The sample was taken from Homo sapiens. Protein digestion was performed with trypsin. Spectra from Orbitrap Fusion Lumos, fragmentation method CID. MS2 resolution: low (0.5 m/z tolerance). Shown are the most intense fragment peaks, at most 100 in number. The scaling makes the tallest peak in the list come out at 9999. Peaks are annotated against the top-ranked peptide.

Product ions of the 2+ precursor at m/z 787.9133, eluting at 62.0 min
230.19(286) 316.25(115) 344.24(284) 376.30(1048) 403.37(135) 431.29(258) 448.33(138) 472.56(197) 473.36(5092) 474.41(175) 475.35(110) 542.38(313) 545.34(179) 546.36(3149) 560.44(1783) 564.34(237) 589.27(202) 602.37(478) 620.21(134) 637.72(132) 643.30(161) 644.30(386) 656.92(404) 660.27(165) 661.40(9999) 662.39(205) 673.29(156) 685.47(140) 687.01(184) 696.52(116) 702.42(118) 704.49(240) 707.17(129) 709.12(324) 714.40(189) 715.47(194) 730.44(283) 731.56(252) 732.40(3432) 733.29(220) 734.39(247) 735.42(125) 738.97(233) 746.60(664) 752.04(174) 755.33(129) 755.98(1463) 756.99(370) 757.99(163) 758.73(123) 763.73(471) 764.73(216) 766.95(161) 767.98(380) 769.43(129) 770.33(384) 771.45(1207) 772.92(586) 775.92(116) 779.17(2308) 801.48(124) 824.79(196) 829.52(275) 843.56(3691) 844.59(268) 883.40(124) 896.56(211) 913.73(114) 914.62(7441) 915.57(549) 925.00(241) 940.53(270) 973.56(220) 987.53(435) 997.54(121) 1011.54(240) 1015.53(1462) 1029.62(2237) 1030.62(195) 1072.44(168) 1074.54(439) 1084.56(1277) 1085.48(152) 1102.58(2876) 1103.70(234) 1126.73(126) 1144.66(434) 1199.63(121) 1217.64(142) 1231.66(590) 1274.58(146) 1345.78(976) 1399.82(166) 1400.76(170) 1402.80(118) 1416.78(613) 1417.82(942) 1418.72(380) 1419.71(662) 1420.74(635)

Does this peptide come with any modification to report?
Yes, list a TMT 6/10/11-plex tag on the N-terminus and a TMT 6/10/11-plex tag on K10.

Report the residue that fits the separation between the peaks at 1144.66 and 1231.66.
The gap equals 87.00 and corresponds to serine (S), which has a residue mass of 87.03.

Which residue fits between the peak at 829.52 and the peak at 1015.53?
The gap comes to 186.01. The residue that fits is tryptophan (W), residue mass 186.08.

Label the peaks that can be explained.
b1+ 344.24, y1+ 376.30, b2+ 431.29, y2+ 473.36, y2+ 13C 474.41, y3-H2O+ 542.38, b3+ 546.36, y3+ 560.44, b4-NH3+ 644.30, b4+ 661.40, b4+ 13C 662.39, a5+ 704.49, b5+ 732.40, b5+ 13C 733.29, y4+ 746.60, precursor-H2O++ 779.17, b6+ 829.52, y5+ 843.56, y5+ 13C 844.59, y6-H2O+ 896.56, y6+ 914.62, y6+ 13C 915.57, a7+ 987.53, y7-H2O+ 1011.54, b7+ 1015.53, y7+ 1029.62, y7+ 13C 1030.62, a8+ 1074.54, b8-H2O+ 1084.56, b8+ 1102.58, b8+ 13C 1103.70, y8+ 1144.66, y9+ 1231.66

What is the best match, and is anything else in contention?
(tmt)-NSDDAPWSPK(tmt)
Probability: 0.99
Close rivals: -

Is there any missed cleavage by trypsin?
No missed sites.

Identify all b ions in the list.
b1, b2, b3, b4, b5, b6, b7 and b8.